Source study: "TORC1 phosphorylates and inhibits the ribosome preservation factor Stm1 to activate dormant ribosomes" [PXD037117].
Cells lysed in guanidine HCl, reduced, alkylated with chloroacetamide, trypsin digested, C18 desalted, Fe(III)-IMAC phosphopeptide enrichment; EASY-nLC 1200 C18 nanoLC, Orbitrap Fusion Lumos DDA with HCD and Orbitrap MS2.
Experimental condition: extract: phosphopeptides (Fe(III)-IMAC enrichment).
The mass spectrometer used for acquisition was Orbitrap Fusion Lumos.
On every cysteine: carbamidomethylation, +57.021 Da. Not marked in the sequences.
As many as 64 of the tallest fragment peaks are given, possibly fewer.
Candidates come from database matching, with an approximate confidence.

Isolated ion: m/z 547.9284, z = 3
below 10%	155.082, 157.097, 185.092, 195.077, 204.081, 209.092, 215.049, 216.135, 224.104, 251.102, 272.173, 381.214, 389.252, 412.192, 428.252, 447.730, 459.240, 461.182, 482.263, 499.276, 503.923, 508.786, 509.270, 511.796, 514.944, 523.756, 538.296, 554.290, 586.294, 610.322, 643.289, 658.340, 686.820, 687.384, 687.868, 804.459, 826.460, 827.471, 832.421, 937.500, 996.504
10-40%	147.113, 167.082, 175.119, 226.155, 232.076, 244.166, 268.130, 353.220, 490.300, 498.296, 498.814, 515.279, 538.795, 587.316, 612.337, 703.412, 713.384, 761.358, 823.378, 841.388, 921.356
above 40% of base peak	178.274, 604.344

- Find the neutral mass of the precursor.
  It is 1640.763 Da, since (m/z − 1.00728) × 3 gives that value.

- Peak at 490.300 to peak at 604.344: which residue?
  The gap is 114.044, which matches asparagine (N), residue mass 114.043.

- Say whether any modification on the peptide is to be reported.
  Yes. On the peptide: phosphorylation on S6.

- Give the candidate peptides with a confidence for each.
  ACKVDS[Phospho]PTVNTTLR
Chance of being right: 99%

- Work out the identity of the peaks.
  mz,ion
175.12,y1
204.08,a2
232.08,b2
389.25,y3
459.24,b4
461.18,b8-H2O²⁺
490.30,y4
587.32,y5-NH3
604.34,y5
643.29,b6-H3PO4
703.41,y6
804.46,y7
841.39,b8-H3PO4
921.36,b8-H2O

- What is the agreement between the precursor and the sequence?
  From the calculated m/z, 547.9271, an error of +2.5 ppm follows.

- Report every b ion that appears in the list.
  b2 and b4.

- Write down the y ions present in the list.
  y1, y3, y4, y5, y6 and y7.